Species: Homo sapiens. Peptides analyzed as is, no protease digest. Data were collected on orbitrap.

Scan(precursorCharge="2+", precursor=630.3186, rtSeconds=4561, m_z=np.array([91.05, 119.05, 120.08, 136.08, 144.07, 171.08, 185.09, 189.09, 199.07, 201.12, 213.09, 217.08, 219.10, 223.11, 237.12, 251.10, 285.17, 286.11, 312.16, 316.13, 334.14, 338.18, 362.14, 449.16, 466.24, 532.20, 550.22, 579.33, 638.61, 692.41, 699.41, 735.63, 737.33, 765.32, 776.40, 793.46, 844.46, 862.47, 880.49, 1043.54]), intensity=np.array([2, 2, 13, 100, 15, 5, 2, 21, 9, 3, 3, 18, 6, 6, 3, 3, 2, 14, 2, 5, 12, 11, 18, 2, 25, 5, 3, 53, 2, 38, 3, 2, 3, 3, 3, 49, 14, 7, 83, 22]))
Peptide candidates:
#1 DTYSTLLQRY (prob. 99%)
Modified residues: none | Elemental formula: C56H86N14O19 | Mass error: +2.6 ppm | Bond coverage: 7 of 9 | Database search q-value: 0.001 | Protein match: Protein FAM193A (FAM193A, P78312) | Residues: 109-118 | Measured neutral mass: 1258.623 Da
Annotated peaks: [(136.08, "imm(Y)"), (189.09, "a2"), (199.07, "b2-H2O"), (217.08, "b2"), (223.11, "int YS-CO"), (251.10, "int YS"), (285.17, "int QR"), (338.18, "y2"), (362.14, "b3-H2O"), (449.16, "b4-H2O"), (466.24, "y3"), (550.22, "b5-H2O"), (579.33, "y4"), (692.41, "y5"), (793.46, "y6"), (862.47, "y7-H2O"), (880.49, "y7"), (1043.54, "y8")]